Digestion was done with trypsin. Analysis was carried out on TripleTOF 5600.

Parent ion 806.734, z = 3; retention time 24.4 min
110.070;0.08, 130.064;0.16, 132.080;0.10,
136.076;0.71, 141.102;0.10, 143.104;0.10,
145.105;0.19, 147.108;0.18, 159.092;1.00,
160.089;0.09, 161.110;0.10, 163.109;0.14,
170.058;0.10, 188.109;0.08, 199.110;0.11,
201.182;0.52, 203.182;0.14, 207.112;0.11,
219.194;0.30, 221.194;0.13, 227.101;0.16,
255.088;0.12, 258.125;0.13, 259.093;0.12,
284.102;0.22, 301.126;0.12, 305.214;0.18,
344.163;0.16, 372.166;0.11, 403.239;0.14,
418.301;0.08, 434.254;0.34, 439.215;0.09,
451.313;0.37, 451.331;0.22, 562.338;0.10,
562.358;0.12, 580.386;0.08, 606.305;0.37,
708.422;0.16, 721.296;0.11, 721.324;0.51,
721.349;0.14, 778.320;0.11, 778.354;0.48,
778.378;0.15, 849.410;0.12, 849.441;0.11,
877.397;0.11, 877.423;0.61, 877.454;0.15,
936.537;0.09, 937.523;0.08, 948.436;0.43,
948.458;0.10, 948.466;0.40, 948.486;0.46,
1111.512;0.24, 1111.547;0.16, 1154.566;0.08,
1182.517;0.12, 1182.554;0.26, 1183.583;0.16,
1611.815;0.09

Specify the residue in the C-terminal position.
The residue is lysine (K).

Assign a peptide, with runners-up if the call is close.
* [iTRAQ8plex]-EGDN[Deamidated]GVAYAWNMPEQK[iTRAQ8plex]: 99%

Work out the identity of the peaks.
136.08: imm Y; 159.09: imm W; 227.10: internal-PE; 258.13: internal-AW; 301.13: internal-WN; 305.21: cleaved tag; 372.17: internal-AWN; 403.24: y4++; 434.25: b1; 451.31: y1; 562.36: y2-NH3; 606.31: b3; 708.42: y3; 721.32: b4; 778.35: b5; 849.44: y12++; 877.42: b6; 948.46: b7; 1111.51: b8; 1154.57: a9; 1182.55: b9

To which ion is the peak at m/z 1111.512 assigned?
m/z 1111.512 represents b8, namely the first 8 residues (EGDNGVAY), charge 1+.

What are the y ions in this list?
y1, y3, y4 and y12.

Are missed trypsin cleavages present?
No missed sites.